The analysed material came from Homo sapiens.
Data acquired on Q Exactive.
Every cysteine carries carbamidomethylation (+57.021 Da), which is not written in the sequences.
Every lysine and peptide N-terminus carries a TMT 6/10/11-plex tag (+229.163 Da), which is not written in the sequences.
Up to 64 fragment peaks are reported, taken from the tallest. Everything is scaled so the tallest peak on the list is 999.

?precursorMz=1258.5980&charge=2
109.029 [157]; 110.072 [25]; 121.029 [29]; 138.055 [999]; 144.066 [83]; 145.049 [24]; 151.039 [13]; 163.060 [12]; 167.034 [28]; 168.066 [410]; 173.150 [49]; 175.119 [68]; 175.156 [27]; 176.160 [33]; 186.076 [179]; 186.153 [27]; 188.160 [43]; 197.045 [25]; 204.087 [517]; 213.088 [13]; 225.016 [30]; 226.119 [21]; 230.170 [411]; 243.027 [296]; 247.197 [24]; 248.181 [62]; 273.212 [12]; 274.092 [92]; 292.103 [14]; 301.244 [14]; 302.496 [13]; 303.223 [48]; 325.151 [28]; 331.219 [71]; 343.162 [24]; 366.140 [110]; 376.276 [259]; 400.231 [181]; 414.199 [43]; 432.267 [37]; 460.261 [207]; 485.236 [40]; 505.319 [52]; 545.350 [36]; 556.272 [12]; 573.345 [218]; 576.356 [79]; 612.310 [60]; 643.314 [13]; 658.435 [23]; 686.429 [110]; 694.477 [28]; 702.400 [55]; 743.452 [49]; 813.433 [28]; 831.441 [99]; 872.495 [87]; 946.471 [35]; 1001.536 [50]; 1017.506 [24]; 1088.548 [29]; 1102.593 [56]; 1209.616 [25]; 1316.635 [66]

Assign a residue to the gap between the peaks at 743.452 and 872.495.
Gap 129.043: glutamate (E), residue mass 129.043.

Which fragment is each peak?
| m/z | ion |
|---|---|
| 376.276 | y1 |
| 505.319 | y2 |
| 576.356 | y3 |
| 331.219 | b1 |
| 460.261 | b2 |
| 573.345 | b3 |
| 686.429 | b4 |
| 743.452 | b5 |
| 872.495 | b6 |
| 1001.536 | b7 |
| 1102.593 | b8 |
| 702.400 | y5-H3PO4 |
| 831.441 | y6-H3PO4 |
| 946.471 | y7-H3PO4 |
| 1017.506 | y8-H3PO4 |
| 1088.548 | y9-H3PO4 |
| 1316.635 | y11-H3PO4 |
| 303.223 | a1 |
| 432.267 | a2 |
| 545.350 | a3 |
| 658.435 | a4 |
| 1209.616 | prec-H3PO4++ |
| 230.170 | intact tag |

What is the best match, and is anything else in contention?
1) TELLGEETPMAADEGS(ph)AEK (0.99)

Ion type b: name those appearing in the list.
b1, b2, b3, b4, b5, b6, b7 and b8.